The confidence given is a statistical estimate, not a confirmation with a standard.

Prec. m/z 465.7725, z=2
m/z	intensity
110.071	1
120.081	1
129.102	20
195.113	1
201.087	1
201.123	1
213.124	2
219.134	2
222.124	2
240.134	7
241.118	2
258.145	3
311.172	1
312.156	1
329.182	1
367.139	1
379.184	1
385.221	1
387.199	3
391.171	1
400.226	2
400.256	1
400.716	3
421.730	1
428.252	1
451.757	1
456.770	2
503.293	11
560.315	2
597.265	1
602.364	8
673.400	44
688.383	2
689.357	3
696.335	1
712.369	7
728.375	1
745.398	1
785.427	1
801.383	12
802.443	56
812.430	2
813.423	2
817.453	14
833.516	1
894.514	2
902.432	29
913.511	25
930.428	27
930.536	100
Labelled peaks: 503.293 (y4), 602.364 (y5 +V), 673.400 (y6 +A), 802.443 (y7 +E), 258.145 (b2 +KE), 329.182 (b3 +A), 428.252 (b4 +V), 400.226 (b7++ +SQR), 240.134 (b2-H2O), 241.118 (b2-NH3), 311.172 (b3-H2O), 312.156 (b3-NH3), 400.256 (a4), 456.770 (prec-H2O++), 930.536 (prec)
Proposed peptide: KEAVSQRL (confident)
Elemental formula: C39H71N13O13
Calculated mass: 929.5294 Da
Precursor mass error: +1.1 ppm
Intensity explained: 57%
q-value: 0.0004
Neutral mass: 929.530 Da

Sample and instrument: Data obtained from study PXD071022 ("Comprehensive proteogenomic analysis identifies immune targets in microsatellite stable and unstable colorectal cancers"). Sample: Homo sapiens. Sample details: material: primary tumor tissue (large intestine); clinical group: colorectal adenocarcinoma; extract: HLA class I peptides (W6/32 immunoprecipitation). Proteolytic digestion was not part of the sample preparation. Mass spectrometer: Orbitrap Ascend.